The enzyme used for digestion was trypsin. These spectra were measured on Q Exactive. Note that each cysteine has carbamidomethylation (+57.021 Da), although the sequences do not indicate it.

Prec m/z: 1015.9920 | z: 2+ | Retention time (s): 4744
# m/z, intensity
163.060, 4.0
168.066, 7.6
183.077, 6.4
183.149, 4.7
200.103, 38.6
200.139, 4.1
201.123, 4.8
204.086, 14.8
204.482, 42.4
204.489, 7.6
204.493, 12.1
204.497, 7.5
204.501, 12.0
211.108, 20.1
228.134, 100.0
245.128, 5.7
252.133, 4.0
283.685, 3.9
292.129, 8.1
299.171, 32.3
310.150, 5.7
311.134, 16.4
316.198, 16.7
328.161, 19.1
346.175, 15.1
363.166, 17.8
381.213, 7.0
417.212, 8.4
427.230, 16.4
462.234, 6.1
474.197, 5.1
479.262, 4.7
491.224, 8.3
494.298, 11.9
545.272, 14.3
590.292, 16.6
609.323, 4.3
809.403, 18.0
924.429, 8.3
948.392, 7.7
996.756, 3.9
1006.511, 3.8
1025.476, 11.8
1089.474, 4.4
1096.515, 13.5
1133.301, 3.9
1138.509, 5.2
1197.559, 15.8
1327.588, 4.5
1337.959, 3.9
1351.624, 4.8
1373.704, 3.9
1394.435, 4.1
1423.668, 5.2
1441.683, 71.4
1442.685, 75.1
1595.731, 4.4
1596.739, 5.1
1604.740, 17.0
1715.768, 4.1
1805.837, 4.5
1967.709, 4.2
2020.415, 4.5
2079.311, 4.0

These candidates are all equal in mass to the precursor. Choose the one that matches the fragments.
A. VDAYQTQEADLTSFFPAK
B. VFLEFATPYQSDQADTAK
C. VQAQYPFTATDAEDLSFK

Option C: VQAQYPFTATDAEDLSFK.

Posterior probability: 0.99
Identified fragments:
200.103: int QA
200.139: a2
201.123: int LS
211.108: b2-NH3
228.134: b2
245.128: int PF
292.129: int QY
299.171: b3
328.161: int QAQ
346.175: int PFT
363.166: int AQY
381.213: y3
417.212: int PFTA
427.230: b4
491.224: int QAQY
494.298: y4
590.292: b5
609.323: y5
809.403: y7
924.429: y8
1025.476: y9
1096.515: y10
1197.559: y11
1423.668: y13-H2O
1441.683: y13
1442.685: y13 iso1
1604.740: y14
1715.768: y15-NH3
Likely also present: LDLWNLNHDTEVPTASTNSESMTSLNR/3 at m/z 1015.82, with b8 1006.511, y10 1138.509, b11 1351.624, y15 1595.731